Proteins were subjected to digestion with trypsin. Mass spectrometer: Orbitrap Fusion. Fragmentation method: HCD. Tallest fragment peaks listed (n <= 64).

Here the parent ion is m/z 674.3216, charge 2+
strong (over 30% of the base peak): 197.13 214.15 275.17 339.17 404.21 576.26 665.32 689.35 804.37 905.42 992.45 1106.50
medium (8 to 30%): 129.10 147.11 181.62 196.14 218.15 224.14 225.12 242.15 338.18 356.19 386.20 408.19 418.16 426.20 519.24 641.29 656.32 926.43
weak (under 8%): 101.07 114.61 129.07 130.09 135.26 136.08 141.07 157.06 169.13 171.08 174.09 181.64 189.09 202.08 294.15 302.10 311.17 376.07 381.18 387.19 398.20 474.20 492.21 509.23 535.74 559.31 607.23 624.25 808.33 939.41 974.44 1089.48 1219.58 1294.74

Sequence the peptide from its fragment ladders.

Precursor m/z 674.3216, charge 2+, neutral mass 1346.629 Da.

y ions read from the C-terminal end; the starting point is water plus a proton (19.018):
y1 147.11: +128.09 = K
y2 218.15: +71.04 = A
y3 275.17: +57.02 = G
y4 404.21: +129.04 = E
y5 519.24: +115.03 = D
y6 576.26: +57.02 = G
y7 689.35: +113.09 = L/I
y8 804.37: +115.02 = D
y9 905.42: +101.05 = T
y10 992.45: +87.03 = S
y11 1106.50: +114.05 = N
y12 1219.58: +113.08 = L/I
Final y -> MH+: 128.06 = Q

Starting from a proton (1.007), the b series reads from the N-terminus:
b2 242.15: +241.14 = perhaps L/I + Q (order unknown)
b3 356.19: +114.04 = N

The match is the peptide QLNSTDIGDEGAK. Its calculated mass is 1346.631 Da. Telling L from I takes more than these masses.

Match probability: 99%
Peak labels:
y1	147.11
y2	218.15
y3	275.17
y4	404.21
y5	519.24
y6	576.26
y7	689.35
y8	804.37
y9	905.42
y10	992.45
y11	1106.50
y12	1219.58
b2	242.15
b3	356.19
y1-H2O	129.10
y1-NH3	130.09
y4-H2O	386.20
y4-NH3	387.19
y10-H2O	974.44
y11-NH3	1089.48
b2-H2O	224.14
b2-NH3	225.12
b3-H2O	338.18
b3-NH3	339.17
b4-NH3	426.20
b6-H2O	641.29
b9-H2O	926.43
a1	101.07
a2	214.15
p-H2O^2	665.32
int(GA)	129.07
int(ST-H2O)	171.08
int(NS-CO)	174.09
int(ST)	189.09
int(NS)	202.08
int(GDE)	302.10
int(NSTD)	418.16